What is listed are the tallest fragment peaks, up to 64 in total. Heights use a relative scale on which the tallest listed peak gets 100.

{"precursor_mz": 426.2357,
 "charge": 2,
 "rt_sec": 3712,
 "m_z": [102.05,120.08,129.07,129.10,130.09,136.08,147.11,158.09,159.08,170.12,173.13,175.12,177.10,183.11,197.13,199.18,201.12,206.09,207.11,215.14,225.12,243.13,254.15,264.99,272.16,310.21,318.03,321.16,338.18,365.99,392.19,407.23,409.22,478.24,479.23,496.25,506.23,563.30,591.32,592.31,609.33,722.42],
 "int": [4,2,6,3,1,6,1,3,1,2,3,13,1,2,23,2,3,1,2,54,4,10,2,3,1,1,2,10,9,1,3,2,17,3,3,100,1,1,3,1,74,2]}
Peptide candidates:
- EIISAYR (99%)
Modified residues: none
Elemental formula: C38H62N10O12
Monoisotopic mass: 850.4549 Da
Precursor error: +2.3 ppm
Cleavages seen: 6 of 6
Source protein: Sideroflexin FSF1 (FSF1, Q12029)
Taxon: Saccharomyces cerevisiae
Neutral mass: 850.457 Da
Labelled peaks: a1+ (102.05), immonium Y (136.08), y1-NH3+ (158.09), internal SA (159.08), internal IS-CO (173.13), y1+ (175.12), internal IS-H2O (183.11), internal IS (201.12), a2+ (215.14), b2-H2O+ (225.12), b2+ (243.13), internal ISA-H2O (254.15), internal ISA (272.16), y2-NH3+ (321.16), y2+ (338.18), y3-NH3+ (392.19), y3+ (409.22), y4-H2O+ (478.24), y4-NH3+ (479.23), y4+ (496.25), y5-H2O+ (591.32), y5-NH3+ (592.31), y5+ (609.33), y6+ (722.42)

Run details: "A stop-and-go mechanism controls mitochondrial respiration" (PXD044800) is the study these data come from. The sample material stems from Saccharomyces cerevisiae. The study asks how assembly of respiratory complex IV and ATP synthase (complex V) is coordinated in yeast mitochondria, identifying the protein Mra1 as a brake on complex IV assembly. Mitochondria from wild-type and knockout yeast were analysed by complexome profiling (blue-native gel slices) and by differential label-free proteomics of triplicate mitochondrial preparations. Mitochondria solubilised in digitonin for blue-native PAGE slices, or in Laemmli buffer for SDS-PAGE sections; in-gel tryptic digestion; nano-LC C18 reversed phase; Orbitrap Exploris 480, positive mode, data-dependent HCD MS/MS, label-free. Sample details: material: mitochondria. Digested with trypsin. Mass spectrometer: Orbitrap Exploris 480.